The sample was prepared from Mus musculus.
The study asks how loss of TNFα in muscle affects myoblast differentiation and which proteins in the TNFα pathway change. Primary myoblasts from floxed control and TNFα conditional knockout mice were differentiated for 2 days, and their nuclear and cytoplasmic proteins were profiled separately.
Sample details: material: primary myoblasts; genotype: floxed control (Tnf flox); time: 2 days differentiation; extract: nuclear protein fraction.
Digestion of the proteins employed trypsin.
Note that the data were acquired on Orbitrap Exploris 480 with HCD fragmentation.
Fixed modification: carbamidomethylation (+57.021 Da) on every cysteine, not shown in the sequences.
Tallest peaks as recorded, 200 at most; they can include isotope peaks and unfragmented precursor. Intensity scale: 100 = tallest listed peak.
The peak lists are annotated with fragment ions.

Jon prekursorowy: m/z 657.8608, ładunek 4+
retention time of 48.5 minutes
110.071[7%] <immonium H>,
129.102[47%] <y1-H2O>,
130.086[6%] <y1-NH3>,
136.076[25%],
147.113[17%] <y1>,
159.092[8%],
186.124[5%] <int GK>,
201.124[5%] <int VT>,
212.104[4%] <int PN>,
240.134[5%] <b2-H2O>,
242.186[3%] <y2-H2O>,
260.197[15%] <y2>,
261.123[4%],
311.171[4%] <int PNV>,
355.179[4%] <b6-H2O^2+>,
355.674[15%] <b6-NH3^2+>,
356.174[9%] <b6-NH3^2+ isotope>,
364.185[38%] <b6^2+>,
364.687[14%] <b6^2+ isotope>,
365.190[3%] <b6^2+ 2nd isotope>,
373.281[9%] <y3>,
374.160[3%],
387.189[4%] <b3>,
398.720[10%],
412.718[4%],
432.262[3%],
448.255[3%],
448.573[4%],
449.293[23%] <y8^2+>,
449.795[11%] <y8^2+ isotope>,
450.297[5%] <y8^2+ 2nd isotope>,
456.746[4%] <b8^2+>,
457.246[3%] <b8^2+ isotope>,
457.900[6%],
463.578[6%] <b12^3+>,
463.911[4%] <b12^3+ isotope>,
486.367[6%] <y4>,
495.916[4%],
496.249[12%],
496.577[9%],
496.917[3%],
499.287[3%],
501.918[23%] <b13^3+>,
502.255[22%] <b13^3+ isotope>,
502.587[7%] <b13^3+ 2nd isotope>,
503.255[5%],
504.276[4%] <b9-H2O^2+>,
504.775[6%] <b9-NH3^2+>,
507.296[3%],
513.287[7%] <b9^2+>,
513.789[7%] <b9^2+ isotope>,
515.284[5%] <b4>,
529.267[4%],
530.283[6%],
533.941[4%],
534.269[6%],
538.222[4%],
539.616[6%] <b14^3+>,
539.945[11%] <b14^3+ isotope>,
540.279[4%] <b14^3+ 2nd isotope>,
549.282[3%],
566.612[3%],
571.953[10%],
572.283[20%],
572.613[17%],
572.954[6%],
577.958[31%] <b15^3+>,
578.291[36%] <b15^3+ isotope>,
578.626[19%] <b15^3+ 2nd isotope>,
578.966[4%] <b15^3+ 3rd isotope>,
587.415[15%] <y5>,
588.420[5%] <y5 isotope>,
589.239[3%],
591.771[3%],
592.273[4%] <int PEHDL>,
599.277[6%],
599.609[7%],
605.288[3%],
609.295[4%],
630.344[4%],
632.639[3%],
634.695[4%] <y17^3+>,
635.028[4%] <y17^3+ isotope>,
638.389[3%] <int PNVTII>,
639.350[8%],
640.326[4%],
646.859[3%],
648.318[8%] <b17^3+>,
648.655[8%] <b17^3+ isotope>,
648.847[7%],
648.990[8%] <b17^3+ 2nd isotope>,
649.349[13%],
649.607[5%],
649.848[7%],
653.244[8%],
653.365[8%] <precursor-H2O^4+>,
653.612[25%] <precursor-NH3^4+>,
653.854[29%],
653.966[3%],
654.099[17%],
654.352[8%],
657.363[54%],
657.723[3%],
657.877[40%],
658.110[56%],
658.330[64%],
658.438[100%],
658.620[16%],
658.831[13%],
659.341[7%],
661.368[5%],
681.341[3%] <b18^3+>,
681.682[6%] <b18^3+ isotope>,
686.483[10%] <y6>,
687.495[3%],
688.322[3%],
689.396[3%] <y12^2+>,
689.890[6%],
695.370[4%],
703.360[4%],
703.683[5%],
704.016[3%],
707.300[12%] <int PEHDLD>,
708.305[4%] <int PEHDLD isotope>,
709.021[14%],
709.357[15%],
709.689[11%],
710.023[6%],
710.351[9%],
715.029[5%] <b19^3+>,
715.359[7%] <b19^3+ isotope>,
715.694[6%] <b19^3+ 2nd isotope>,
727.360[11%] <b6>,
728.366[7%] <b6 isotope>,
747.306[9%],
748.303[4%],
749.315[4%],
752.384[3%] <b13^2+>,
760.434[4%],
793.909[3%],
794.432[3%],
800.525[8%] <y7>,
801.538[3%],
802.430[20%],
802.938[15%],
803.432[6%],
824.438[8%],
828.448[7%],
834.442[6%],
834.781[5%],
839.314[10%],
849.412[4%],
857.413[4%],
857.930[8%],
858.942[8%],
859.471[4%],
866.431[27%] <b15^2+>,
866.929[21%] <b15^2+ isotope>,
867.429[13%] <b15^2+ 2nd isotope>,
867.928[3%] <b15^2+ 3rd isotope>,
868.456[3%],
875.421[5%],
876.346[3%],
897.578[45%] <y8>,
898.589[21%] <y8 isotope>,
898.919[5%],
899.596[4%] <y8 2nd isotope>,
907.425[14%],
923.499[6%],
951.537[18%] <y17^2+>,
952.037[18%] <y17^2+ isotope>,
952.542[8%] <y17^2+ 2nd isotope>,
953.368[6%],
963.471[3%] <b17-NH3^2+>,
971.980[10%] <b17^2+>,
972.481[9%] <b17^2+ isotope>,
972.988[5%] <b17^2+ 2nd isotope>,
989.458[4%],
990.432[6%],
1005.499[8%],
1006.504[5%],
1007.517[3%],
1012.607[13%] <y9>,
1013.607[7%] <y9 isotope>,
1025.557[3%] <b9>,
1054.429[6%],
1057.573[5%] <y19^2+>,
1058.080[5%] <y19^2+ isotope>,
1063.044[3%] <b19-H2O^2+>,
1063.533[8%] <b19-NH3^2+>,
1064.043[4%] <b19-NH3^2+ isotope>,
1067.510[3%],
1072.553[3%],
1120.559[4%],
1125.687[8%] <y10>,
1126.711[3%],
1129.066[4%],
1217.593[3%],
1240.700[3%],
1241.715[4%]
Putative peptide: KEEKPN[+0.9840]GKIPEHDLDPNVTIILK (98%)
Chemical formula: C117H194N30O38; Error: -1.1 ppm; Matched intensity: 47%; Backbone bonds with an ion: 17 of 22; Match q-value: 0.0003; Protein: Ribosome-binding protein 1 (Rrbp1, Q99PL5); Residues: 75-97; Order not fixed by the main ion series: K1-E3, P5-N6, G7-K8, P10-E11